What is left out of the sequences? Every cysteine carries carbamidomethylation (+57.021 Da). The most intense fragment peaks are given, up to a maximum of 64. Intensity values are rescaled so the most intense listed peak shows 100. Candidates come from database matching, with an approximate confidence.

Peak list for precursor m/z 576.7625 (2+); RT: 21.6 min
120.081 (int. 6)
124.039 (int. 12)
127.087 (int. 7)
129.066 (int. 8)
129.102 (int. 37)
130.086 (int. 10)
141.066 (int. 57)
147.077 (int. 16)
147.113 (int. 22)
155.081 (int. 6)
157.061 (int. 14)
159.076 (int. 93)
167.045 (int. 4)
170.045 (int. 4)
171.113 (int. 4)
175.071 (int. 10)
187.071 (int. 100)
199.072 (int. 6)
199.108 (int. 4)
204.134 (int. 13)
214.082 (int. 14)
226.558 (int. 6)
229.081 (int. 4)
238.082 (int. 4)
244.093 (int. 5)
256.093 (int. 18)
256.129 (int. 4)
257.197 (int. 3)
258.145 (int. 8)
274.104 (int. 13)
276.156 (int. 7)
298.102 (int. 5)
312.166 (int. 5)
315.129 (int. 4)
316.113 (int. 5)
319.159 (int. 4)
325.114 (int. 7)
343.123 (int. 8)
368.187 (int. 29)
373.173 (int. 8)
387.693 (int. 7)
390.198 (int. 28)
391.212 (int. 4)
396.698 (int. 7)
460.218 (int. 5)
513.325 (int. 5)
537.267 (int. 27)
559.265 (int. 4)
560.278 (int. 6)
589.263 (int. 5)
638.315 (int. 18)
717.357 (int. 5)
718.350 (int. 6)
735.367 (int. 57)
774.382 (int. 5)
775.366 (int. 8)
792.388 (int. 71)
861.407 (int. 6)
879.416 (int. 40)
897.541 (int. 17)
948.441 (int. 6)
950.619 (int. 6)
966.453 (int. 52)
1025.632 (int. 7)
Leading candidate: GESSGPTFNEK
P(correct): 99%
Mods: none; Elemental formula: C48H73N13O20; Explained intensity: 78%; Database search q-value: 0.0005; Protein: Uncharacterized protein (Ferpe_0990, H9UC56); Residues: 76-86; Measured neutral mass: 1151.510 Da; Termini: one end was not made by the enzyme
Assigned peaks: immonium F = 120.081, int(GP-28) = 127.087, y1-18 = 129.102, y1-17 = 130.086, int(SS-28) = 147.077, y1 = 147.113, int(GP) = 155.081, int(SS-18) = 157.061, a2 = 159.076, int(PT-28) = 171.113, int(SS) = 175.071, b2 = 187.071, int(PT) = 199.108, int(NE) = 244.093, b3-18 = 256.093, int(GPT) = 256.129, y2-18 = 258.145, b3 = 274.104, y2 = 276.156, b4-18 = 343.123, y6^2 = 368.187, y3-17 = 373.173, y7-18^2 = 387.693, y3 = 390.198, y7^2 = 396.698, int(PTFN) = 460.218, y4 = 537.267, int(PTFNE) = 589.263, y5 = 638.315, y6-18 = 717.357, y6 = 735.367, y7-18 = 774.382, y7-17 = 775.366, y7 = 792.388, y8-18 = 861.407, y8 = 879.416, y9-18 = 948.441, y9 = 966.453

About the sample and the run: Source organism: Fervidobacterium pennivorans DSM 9078. The study asks which enzymes the thermophilic anaerobe Fervidobacterium pennivorans DSM 9078 uses to degrade chicken feather keratin. Cells were grown with feather or glucose as the sole carbon source, and both the cellular proteome and the exoproteome were analysed by label-free shotgun proteomics. Sample conditions: strain: DSM 9078; genome: CP003260. Digestion: trypsin. Data were collected on Orbitrap Exploris 480.